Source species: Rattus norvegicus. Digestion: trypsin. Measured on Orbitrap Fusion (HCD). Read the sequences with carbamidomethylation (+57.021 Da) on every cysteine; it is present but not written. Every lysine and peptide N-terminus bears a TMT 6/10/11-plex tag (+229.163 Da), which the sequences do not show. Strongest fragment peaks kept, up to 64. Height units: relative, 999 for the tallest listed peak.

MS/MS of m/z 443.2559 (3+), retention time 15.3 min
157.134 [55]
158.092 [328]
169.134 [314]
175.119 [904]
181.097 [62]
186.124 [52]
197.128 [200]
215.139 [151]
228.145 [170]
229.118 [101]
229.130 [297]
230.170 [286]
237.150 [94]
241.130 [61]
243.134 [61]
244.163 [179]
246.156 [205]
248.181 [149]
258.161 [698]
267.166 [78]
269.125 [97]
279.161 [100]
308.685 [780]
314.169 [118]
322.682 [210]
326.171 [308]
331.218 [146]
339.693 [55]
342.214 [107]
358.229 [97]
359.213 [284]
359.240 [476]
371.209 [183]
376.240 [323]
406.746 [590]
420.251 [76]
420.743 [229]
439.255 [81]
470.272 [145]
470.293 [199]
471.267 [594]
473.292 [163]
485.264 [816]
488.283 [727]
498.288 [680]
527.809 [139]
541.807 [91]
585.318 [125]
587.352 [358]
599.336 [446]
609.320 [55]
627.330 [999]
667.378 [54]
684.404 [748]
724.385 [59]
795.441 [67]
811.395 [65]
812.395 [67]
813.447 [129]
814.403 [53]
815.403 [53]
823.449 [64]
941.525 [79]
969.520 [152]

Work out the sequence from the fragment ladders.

Precursor: m/z 443.2559; charge: 3+; neutral mass: 1326.746 Da.

The y series is read from the C-terminus and starts from water plus a proton (19.018):
y1 175.119: +156.101 = R
y2 246.156: +71.037 = A
y3 359.240: +113.084 = L/I
y4 488.283: +129.043 = E
y5 587.352: +99.069 = V
y6 684.404: +97.052 = P
y7 813.447: +129.043 = E
Last y -> MH+ (whole peptide): 514.31 = possibly E + R, or V + W, after taking off the terminal +229.16

b-ion series, N-terminus onward, starting at 1.007 (a proton):
b1 359.213: +358.206 = E with the terminal +229.16
b 969.520: +610.307 = residues left unassigned
From the final b ion to the whole peptide (MH+ minus water): 340.22 = residues left unassigned

The complement of y 813.447 lies 156.10 from b 359.213: R

The matched peptide is EREPVELAR, calculated mass 1326.746 Da. These steps cannot tell L from I.

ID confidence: 0.99
Fragment ions: y1 = 175.119 | y2 = 246.156 | y3 = 359.240 | y4 = 488.283 | y5 = 587.352 | y6 = 684.404 | y7 = 813.447 | b1 = 359.213 | b2^2 = 258.161 | b3^2 = 322.682 | b4^2 = 371.209 | b5^2 = 420.743 | b6 = 969.520 | b6^2 = 485.264 | b7^2 = 541.807 | y1-NH3 = 158.092 | y2-H2O = 228.145 | y2-NH3 = 229.130 | y3-NH3 = 342.214 | y4-H2O = 470.272 | y6-NH3 = 667.378 | y7-H2O = 795.441 | b2-NH3 = 498.288 | b3-NH3 = 627.330 | b3-NH3^2 = 314.169 | b4-NH3 = 724.385 | b5-NH3 = 823.449 | a1 = 331.218 | a6 = 941.525 | int PV-CO = 169.134 | int PV = 197.128 | int EL-CO = 215.139 | int VE = 229.118 | int EL = 243.134 | int EPV = 326.171 | int PVEL = 439.255 | whole tag = 230.170